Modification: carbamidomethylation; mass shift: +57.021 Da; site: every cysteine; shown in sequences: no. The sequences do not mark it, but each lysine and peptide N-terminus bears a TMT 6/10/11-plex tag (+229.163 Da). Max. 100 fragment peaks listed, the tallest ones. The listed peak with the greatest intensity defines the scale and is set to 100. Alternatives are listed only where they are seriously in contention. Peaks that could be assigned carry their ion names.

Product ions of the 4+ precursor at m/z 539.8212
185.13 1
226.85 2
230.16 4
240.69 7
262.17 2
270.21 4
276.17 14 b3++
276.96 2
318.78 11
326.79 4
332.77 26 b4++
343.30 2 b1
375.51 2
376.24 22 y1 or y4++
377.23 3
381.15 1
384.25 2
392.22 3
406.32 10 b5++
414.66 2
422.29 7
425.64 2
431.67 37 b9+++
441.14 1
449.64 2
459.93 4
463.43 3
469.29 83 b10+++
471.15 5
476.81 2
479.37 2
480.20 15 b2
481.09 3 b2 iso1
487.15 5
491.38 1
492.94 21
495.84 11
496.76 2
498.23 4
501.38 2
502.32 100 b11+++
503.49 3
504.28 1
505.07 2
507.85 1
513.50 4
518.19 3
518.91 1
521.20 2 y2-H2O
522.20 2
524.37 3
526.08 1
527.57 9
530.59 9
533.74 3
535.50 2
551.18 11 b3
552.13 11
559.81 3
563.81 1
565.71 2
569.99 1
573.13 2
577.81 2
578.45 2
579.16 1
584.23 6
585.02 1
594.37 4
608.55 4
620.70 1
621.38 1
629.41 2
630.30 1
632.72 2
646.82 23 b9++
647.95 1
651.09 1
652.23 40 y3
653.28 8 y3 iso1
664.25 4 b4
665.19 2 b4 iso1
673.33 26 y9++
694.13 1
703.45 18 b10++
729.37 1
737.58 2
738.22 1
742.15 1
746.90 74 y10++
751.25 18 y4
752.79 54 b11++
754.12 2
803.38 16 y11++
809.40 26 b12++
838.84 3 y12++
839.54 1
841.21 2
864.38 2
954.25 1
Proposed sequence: LHALFSQEHLVIYK
Estimated confidence: firm, 99%
Lower-ranked matches: none in contention
Modified residues: only the fixed ones
Chemical formula: C97[13C]8H164N22[15N]2O24
Matched intensity: 73%
Bond coverage: 9 of 13
Protein match: ADP-ribose pyrophosphatase, mitochondrial (Nudt9, Q8BVU5)
Protein positions: 253-266
Observed mass: 2155.256 Da
Order not fixed by the main ion series: S6-H9, Y13-K14

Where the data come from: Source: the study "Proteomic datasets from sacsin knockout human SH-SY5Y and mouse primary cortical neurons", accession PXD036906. Derived from Mus musculus. The digesting enzyme was trypsin. Fragmentation: CID. Low-resolution MS/MS; allow 0.5 m/z on fragment masses.